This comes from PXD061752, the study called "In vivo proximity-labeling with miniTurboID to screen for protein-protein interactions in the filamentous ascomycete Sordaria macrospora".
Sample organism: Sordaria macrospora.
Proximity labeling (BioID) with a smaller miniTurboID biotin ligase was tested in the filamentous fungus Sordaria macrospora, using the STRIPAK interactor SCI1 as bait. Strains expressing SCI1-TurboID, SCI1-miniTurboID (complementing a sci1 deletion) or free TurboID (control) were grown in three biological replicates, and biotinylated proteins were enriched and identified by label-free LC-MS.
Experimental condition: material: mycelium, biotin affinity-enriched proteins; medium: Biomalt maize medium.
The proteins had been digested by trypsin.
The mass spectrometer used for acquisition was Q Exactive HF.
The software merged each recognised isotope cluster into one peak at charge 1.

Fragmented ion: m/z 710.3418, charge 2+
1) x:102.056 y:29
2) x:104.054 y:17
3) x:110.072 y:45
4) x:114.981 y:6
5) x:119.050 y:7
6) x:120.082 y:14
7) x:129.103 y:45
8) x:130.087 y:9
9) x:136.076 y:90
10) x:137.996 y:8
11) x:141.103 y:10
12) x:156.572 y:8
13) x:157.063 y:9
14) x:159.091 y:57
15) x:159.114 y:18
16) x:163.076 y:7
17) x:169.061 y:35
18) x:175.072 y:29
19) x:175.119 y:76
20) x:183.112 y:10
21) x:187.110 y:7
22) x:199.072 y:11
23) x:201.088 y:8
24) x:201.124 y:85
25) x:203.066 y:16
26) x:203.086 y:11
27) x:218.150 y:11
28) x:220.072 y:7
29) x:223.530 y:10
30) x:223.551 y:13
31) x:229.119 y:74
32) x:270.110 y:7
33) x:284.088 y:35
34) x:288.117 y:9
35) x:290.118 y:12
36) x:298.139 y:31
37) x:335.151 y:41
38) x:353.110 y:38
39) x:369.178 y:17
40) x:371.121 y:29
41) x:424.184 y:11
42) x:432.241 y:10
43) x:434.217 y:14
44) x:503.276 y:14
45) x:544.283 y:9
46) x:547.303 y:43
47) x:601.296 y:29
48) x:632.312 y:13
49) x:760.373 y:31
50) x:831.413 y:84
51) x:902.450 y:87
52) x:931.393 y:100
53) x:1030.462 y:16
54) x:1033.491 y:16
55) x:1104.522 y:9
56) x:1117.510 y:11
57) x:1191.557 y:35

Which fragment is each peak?
y1 at 175.119, y3 at 432.241, y4 at 503.276, y5 at 632.312, y6 at 760.373, y7 at 831.413, y8 at 902.450, y9 at 1033.491, y10 at 1104.522, y11 at 1191.557, b2 at 229.119, b3-H2O at 298.139, b4-H2O at 369.178, a2 at 201.124, internal EA at 201.088, internal AM at 203.086, internal ESA-H2O at 270.110, internal ESA at 288.117, internal SAM at 290.118, Imm-E at 102.056, Imm-M at 104.054, Imm-W at 159.091

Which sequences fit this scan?
VESAMAAQEAAWR
How sure: 0.90